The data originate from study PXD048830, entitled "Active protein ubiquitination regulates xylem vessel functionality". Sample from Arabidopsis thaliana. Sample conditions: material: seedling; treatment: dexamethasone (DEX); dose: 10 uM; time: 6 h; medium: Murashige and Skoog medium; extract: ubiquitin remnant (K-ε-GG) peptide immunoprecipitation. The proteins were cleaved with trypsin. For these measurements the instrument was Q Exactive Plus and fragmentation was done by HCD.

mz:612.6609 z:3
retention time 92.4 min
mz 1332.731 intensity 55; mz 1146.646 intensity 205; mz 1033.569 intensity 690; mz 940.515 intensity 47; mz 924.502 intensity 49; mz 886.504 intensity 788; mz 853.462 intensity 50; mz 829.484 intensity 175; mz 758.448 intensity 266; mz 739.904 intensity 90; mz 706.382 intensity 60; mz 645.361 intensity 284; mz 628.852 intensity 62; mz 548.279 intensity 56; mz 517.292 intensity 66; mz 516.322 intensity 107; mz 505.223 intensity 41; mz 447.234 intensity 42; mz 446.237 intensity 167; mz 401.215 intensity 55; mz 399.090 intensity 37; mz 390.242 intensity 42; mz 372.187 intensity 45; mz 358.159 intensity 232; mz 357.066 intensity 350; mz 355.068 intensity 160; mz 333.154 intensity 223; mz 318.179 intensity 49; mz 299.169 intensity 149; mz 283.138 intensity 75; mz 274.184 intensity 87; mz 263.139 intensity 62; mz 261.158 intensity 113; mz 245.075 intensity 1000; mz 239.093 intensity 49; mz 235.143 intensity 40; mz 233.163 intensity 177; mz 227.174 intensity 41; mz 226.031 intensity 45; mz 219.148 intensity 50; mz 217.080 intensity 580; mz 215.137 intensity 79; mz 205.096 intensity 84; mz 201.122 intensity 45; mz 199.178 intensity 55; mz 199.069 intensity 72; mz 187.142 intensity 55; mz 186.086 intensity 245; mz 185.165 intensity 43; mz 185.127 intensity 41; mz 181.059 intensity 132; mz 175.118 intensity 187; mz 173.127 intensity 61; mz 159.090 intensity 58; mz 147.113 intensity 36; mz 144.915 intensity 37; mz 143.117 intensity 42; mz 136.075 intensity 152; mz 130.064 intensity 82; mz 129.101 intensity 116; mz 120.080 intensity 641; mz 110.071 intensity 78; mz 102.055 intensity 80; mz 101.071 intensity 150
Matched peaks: y1 175.118; y2 274.184; y3 516.322; y4 645.361; y5 758.448; y6 829.484; y7 886.504; y8 1033.569; y8++ 517.292; y9 1146.646; y12++ 739.904; b2 245.075; b3 358.159; b4 505.223; y10-H2O++ 628.852; a2 217.080; int AL 185.127; int GQ 186.086; int FG 205.096; int LF-CO 233.163; int LF 261.158; int GQL 299.169; int LFG 318.179; int FGQ 333.154; int EK[GG] 372.187; int LFGQ 446.237; immonium Q 101.071; immonium E 102.055; immonium F 120.080
Peptide: DELFGQLFGALEK[GG]VR
Confidence in the match: very strong, 99%
Other possibilities: -
Formula: C83H130N22O25
Theoretical neutral mass: 1834.9577 Da
Explained intensity: 74%
Observed mass: 1834.961 Da